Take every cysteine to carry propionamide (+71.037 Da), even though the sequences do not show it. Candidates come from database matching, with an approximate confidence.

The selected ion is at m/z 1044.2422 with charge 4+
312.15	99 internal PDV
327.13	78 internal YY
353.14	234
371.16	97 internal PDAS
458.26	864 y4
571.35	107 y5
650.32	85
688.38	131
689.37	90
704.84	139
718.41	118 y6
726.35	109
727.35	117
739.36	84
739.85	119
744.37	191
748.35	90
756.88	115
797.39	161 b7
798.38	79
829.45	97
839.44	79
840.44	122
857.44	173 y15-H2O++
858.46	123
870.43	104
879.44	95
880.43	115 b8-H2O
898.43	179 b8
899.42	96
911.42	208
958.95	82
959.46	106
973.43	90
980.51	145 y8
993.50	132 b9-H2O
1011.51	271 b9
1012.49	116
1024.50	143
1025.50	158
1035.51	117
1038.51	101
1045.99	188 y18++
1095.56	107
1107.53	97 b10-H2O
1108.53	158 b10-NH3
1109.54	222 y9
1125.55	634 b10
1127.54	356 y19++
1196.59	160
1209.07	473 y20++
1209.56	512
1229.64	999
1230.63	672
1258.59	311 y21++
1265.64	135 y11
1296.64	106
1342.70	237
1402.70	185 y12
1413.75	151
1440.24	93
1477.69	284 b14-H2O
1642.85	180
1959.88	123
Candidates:
1. IPDPSTWTLNPDASYVYYCANETVHGVEFDFIPDVK [0.90]
PTMs: only the fixed ones | Chemical formula: C192H273N43O60S | Calculated mass: 4172.9354 Da | Backbone bonds with an ion: 15 of 35 | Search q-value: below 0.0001 | Protein: Phosphoserine aminotransferase (PSAT1, A0A3S5ZPF7) | Organism: Bos taurus | Residues the ladder does not order: I1-W7, P11-Y15, C19-V24, G26-V27, F29-D30, P33-K36

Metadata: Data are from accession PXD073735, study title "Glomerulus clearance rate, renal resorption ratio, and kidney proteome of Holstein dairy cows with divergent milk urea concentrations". The origin of the sample is Bos taurus. The sample: strain: German Holstein; material: kidney cortex and medulla; medium: total mixed ration, 15% crude protein. Proteins were digested with trypsin. Mass spectrometer used: Q Exactive HF.